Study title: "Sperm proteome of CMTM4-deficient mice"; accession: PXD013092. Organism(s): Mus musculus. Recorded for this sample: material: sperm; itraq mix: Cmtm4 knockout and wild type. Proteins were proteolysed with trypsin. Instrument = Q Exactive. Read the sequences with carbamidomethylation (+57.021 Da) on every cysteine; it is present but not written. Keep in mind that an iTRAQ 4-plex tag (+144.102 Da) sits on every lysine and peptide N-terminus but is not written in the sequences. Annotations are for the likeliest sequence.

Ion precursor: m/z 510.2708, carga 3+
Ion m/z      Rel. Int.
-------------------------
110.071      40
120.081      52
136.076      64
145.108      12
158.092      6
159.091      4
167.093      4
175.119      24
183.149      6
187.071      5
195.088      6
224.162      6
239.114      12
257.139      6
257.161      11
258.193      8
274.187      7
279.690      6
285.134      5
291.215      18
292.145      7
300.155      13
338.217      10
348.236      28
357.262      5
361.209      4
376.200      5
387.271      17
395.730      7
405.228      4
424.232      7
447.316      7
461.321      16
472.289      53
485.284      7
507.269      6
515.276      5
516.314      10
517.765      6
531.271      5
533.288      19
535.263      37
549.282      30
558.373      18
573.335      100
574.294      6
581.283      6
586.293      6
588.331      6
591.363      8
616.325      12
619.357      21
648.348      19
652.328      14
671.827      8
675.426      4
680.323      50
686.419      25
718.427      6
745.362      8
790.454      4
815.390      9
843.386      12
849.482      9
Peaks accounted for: y1 175.119; y2 274.187; y3 387.271; y4 516.314; y5 573.335; y6 686.419; y7 849.482; b1 292.145; b2 405.228; b4 549.282; b5 680.323; b6 843.386; y1-NH3 158.092; y2-NH3 257.161; b4-CH4SO 485.284; b4-H2O 531.271; b5-CH4SO 616.325; a5 652.328; a6 815.390; internal-LGE 300.155; imm(Y) 136.076; cleaved tag 145.108
Plausible peptides:
- M[Oxidation]ISGMYLGEIVR (prob. 98%)
Mods: oxidation on M1
Formula: C64[13C]3H113N16[15N]O19S2
Monoisotopic mass: 1527.7911 Da
Mass error: -0.4 ppm
Explained intensity: 47%
Observed mass: 1527.791 Da
Residues the ladder does not order: S3-G4